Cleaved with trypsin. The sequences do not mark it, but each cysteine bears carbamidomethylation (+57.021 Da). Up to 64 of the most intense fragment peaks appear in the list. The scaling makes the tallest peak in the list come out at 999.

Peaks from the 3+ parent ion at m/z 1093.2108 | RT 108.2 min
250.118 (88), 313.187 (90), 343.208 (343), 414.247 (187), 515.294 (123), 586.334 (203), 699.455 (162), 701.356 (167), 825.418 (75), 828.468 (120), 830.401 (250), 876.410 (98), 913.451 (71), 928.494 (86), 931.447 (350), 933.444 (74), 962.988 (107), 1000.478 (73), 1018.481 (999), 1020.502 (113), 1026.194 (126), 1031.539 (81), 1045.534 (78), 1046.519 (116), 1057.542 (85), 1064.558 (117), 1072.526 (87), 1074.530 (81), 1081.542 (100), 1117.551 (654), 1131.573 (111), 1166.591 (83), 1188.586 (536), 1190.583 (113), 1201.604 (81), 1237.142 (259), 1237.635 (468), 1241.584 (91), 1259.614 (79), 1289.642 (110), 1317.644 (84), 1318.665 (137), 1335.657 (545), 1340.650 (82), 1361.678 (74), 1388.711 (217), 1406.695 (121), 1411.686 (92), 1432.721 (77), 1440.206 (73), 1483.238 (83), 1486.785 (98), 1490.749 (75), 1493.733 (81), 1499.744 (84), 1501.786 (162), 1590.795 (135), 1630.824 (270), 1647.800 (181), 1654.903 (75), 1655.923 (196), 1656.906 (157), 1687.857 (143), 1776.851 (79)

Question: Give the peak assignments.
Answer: {"343.208": "y3", "414.247": "y4", "515.294": "y5", "586.334": "y6", "701.356": "y7", "830.401": "y8", "931.447": "y9", "1018.481": "y10", "1117.551": "y11", "1188.586": "y12", "1335.657": "y13", "1406.695": "y14", "1493.733": "y15", "1590.795": "y16", "1647.800": "y17", "1776.851": "y18", "1201.604": "y24^2", "1483.238": "y29^2", "313.187": "b3", "876.410": "b8", "933.444": "b9", "1046.519": "b10", "1289.642": "b12", "1388.711": "b13", "1501.786": "b14", "1630.824": "b15", "1687.857": "b16", "1045.534": "b20^2", "913.451": "y9-H2O", "1000.478": "y10-H2O", "1317.644": "y13-H2O", "962.988": "b19-H2O^2", "1072.526": "b21-NH3^2"}

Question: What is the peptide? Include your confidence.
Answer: AIQGTEFEGLKDVLEGPSAFAVSTEDATAPAR (confidence 99%)

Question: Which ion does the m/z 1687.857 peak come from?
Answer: Ion: b16. m/z: 1687.857. Corresponds to the first 16 residues (AIQGTEFEGLKDVLEG), charge 1+.

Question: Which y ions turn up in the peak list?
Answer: y3, y4, y5, y6, y7, y8, y9, y10, y11, y12, y13, y14, y15, y16, y17, y18, y24 and y29.